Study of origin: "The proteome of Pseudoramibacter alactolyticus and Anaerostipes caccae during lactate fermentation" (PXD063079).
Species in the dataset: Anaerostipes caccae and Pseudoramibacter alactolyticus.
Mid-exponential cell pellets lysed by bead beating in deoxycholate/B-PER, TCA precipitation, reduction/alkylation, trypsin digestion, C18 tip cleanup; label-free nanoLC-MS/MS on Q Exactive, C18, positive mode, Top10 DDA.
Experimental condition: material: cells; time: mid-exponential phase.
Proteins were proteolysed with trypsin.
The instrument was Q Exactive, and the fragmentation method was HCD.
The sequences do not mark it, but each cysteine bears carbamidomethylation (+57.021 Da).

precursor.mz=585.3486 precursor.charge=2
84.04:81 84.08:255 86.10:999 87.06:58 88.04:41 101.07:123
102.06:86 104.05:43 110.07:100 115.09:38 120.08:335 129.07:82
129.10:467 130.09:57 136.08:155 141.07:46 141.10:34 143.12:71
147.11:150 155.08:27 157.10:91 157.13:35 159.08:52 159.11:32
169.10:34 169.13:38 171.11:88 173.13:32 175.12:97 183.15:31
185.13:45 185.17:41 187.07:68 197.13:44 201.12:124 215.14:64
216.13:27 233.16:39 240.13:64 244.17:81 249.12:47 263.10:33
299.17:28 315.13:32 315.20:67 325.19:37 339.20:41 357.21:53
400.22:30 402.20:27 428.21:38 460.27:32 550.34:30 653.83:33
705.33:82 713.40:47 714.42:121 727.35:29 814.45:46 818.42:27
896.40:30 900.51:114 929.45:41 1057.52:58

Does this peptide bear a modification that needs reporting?
The answer is no.

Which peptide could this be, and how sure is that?
GVISVTANIAPK
Probability: 99%

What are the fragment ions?
84.08  imm K-NH3
86.10  imm L/I
87.06  imm N
129.10  a2
130.09  y1-NH3
141.10  internal AP-CO
147.11  y1
157.10  b2
157.13  internal IA-CO
169.10  internal AP
173.13  internal IS-CO
185.13  internal IA
201.12  internal IS
244.17  y2
299.17  internal ANI
315.20  y3
339.20  b4-H2O
357.21  b4
400.22  internal TANI
714.42  y7
900.51  y9

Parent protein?
4-hydroxy-tetrahydrodipicolinate synthase (dapA, E6MK28, Pseudoramibacter alactolyticus), residues 205 to 216.

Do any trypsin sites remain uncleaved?
There are none.

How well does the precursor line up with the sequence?
By calculation the m/z is 585.3481, which means an error of +0.9 ppm.

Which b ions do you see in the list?
b2 and b4.